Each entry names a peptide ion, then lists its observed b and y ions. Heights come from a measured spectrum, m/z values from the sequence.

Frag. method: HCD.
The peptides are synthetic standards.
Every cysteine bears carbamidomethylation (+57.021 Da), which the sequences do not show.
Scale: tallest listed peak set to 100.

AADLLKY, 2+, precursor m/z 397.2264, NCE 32
182.081/100 [y1] 371.193/68 [b4] 310.176/52 [y2] 484.277/34 [b5] 423.260/16 [y3] 612.372/6 [b6] 306.689/2 [b6++]

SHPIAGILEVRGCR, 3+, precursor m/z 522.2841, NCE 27
670.877/100 [y12++] 225.098/30 [b2] 565.809/4 [y10++] 324.174/2 [y5++] 622.351/2 [y11++] 530.290/1 [y9++]

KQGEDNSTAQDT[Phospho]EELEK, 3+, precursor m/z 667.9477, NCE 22
943.366/100 [y7] 571.734/89 [y9++] 931.412/84 [b9] 536.216/83 [y8++] 860.374/78 [b8] 587.752/71 [b11++] 1142.461/63 [y9] 530.239/55 [b10++] 928.365/52 [b16++] 147.113/51 [y1]
759.327/42 [b7] 828.339/37 [y6] 276.155/30 [y2] 622.258/26 [y10++] 807.302/26 [b14++] 672.295/25 [b6] 1071.424/25 [y8] 430.691/24 [b8++] 518.282/24 [y4] 1059.470/23 [b10]
389.239/22 [y3] 466.209/20 [b9++] 472.186/18 [y7++] 863.844/18 [b15++] 380.167/14 [b7++]

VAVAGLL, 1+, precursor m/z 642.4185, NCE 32
270.181/100 [b3] 171.113/75 [b2] 341.218/71 [b4] 398.240/46 [b5] 511.324/30 [b6] 245.186/18 [y2] 373.245/18 [y4] 472.313/10 [y5] 302.207/9 [y3] 132.102/3 [y1]

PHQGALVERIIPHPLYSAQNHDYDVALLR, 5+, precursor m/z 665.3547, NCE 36
235.119/100 [b2] 571.393/45 [y5] 964.510/41 [y8] 849.483/39 [y7] 175.119/38 [y1] 607.854/29 [b11++] 551.312/24 [b10++] 832.905/22 [y14++] 686.420/20 [y6] 751.373/20 [y13++]
1214.700/18 [b11] 472.324/15 [y4] 494.770/15 [b9++] 1101.569/15 [y9] 656.380/12 [b12++] 724.910/12 [b13++] 937.973/11 [y16++] 288.203/10 [y2] 363.178/9 [b3] 889.447/9 [y15++]
707.857/8 [y12++] 741.399/7 [b20+++] 401.287/5 [y3] 1054.574/4 [b19++] 1343.670/4 [y11] 1501.739/4 [y13] 491.236/3 [b5] 604.320/3 [b6] 773.436/3 [b14++] 988.532/3 [b9]
246.122/2 [b5++]

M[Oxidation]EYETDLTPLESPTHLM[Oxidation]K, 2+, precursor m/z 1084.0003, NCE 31
1168.603/100 [y10] 440.149/68 [b3] 277.085/56 [b2] 1269.651/30 [y11] 829.424/27 [y7] 742.392/25 [y6] 569.191/22 [b4] 785.266/18 [b6] 958.466/16 [y8] 544.291/12 [y4]
1497.762/10 [y13] 1598.809/10 [y14] 1382.735/8 [y12] 294.148/7 [y2] 407.232/7 [y3] 670.239/7 [b5] 999.398/4 [b8] 1727.852/4 [y15] 536.279/3 [y9++] 584.805/3 [y10++]
898.350/3 [b7] 1071.550/3 [y9]

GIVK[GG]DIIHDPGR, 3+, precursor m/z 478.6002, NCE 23
632.344/100 [y10++] 582.810/42 [y9++] 329.193/19 [y3] 171.113/14 [b2] 461.741/9 [y8++] 581.279/6 [y5] 291.143/5 [y5++] 270.181/4 [b3] 404.227/4 [y7++] 444.220/4 [y4]
512.319/3 [b4] 553.304/3 [b9++] 347.685/2 [y6++] 627.346/2 [b5] 694.363/2 [y6] 740.430/2 [b6] 853.514/2 [b7] 922.474/2 [y8] 495.790/1 [b8++] 688.886/1 [y11++]

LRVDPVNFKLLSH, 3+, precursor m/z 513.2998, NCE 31
156.077/100 [y1] 484.288/49 [b4] 469.277/32 [y4] 243.109/31 [y2] 527.806/31 [y9++] 581.341/26 [b5] 356.193/17 [y3] 597.372/17 [y5] 794.452/17 [b7] 680.409/16 [b6]
858.483/16 [y7] 372.724/12 [y6++] 429.745/10 [y7++] 744.440/10 [y6] 291.174/8 [b5++] 941.520/8 [b8] 479.279/7 [y8++] 591.853/7 [b10++] 242.648/4 [b4++] 299.190/4 [y5++]
397.730/4 [b7++] 691.911/4 [b12++] 471.264/3 [b8++] 585.319/3 [y10++] 648.395/3 [b11++] 957.552/3 [y8] 1054.604/3 [y9] 270.192/2 [b2] 340.708/2 [b6++] 369.261/2 [b3]
634.854/2 [y11++]

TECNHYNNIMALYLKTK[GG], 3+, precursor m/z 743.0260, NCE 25
766.446/100 [y5] 950.567/64 [y7] 603.382/59 [y4] 517.193/54 [b8++] 573.735/54 [b9++] 879.530/48 [y6] 1033.379/47 [b8] 1081.607/44 [y8] 490.298/43 [y3] 674.774/41 [b11++]
1146.463/29 [b9] 639.255/22 [b10++] 362.203/19 [y2] 1348.541/14 [b11] 261.156/10 [y1] 731.316/9 [b12++] 1277.504/8 [b10] 231.098/6 [b2] 919.336/6 [b7] 383.727/5 [y5++]
440.269/5 [y6++] 812.848/5 [b13++] 998.990/5 [y15++] 541.307/4 [y8++] 1461.625/4 [b12] 475.787/3 [y7++] 983.961/3 [b16++]

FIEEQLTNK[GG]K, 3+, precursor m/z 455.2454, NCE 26
604.341/100 [y4] 503.294/50 [y3] 261.160/31 [b2] 647.304/29 [b5] 717.425/28 [y5] 552.288/20 [y8++] 519.245/14 [b4] 389.251/13 [y2] 390.202/12 [b3] 608.830/9 [y9++]
845.484/9 [y6] 760.388/8 [b6] 302.674/7 [y4++] 423.246/5 [y6++] 147.113/4 [y1] 359.216/4 [y5++] 487.767/4 [y7++] 974.527/4 [y7]

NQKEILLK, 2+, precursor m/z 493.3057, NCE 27
147.113/100 [y1] 260.197/61 [y2] 615.408/49 [y5] 373.281/47 [y3] 486.365/21 [y4] 726.414/14 [b6] 839.499/14 [b7] 371.204/6 [b3]

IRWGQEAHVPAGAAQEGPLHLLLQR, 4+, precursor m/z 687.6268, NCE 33
489.749/100 [b8++] 841.432/73 [b7] 835.970/66 [y16++] 1046.647/26 [y9] 539.283/21 [b9++] 642.430/21 [y5] 770.394/21 [b6] 687.357/20 [b13++] 1077.559/19 [b9] 529.346/18 [y4]
751.926/18 [y14++] 978.490/18 [b8] 779.489/17 [y6] 557.649/15 [y16+++] 175.119/14 [y1] 787.444/14 [y15++] 1175.690/14 [y10] 416.262/12 [y3] 989.625/12 [y8] 523.827/10 [y9++]
390.248/9 [y6++] 303.178/8 [y2] 1303.748/7 [y11] 421.219/5 [b7++] 652.378/5 [y11++] 722.876/5 [b14++] 1374.785/5 [y12] 588.348/4 [y10++] 641.352/4 [b5] 270.192/3 [b2]
495.316/3 [y8++] 651.839/3 [b12++] 786.905/3 [b15++] 851.426/3 [b16++] 879.937/3 [b17++] 385.701/2 [b6++] 623.328/2 [b11++] 885.505/2 [y17++] 1502.844/2 [y14] 858.463/1 [b24+++]

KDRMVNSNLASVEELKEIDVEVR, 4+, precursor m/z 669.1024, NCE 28
808.430/100 [y14++] 772.912/76 [y13++] 859.452/37 [y7] 529.774/35 [b9++] 473.232/28 [b8++] 679.862/26 [y11++] 274.187/24 [y2] 730.409/24 [y6] 617.325/22 [y5] 787.386/22 [b14++]
864.973/22 [y15++] 565.293/20 [b10++] 502.298/17 [y4] 175.119/15 [y1] 550.819/15 [y9++] 729.396/15 [y12++] 494.277/13 [y8++] 648.667/13 [b17+++] 987.547/13 [y8] 658.343/11 [b12++]
416.211/9 [b7++] 615.340/9 [y10++] 722.864/9 [b13++] 945.457/9 [b8] 403.230/7 [y3] 608.809/7 [b11++] 630.339/7 [b5] 744.382/7 [b6] 831.414/7 [b7] 843.928/7 [b15++]
849.102/7 [y22+++] 921.994/7 [y16++] 372.695/4 [b6++] 486.600/4 [y12+++] 965.510/4 [y17++] 1100.631/4 [y9] 315.673/2 [b5++]

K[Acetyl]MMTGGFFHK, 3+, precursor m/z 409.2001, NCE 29
793.399/100 [y7] 692.352/98 [y6] 302.153/95 [b2] 431.240/81 [y3] 284.172/76 [y2] 433.194/50 [b3] 635.330/41 [y5] 318.169/34 [y5++] 397.203/31 [y7++] 289.658/30 [y4++]
147.113/26 [y1] 578.309/25 [y4] 346.679/20 [y6++] 462.723/19 [y8++] 648.284/16 [b6] 924.440/15 [y8] 216.124/10 [y3++] 528.244/10 [y9++] 591.263/8 [b5] 267.624/3 [b4++]
534.241/3 [b4]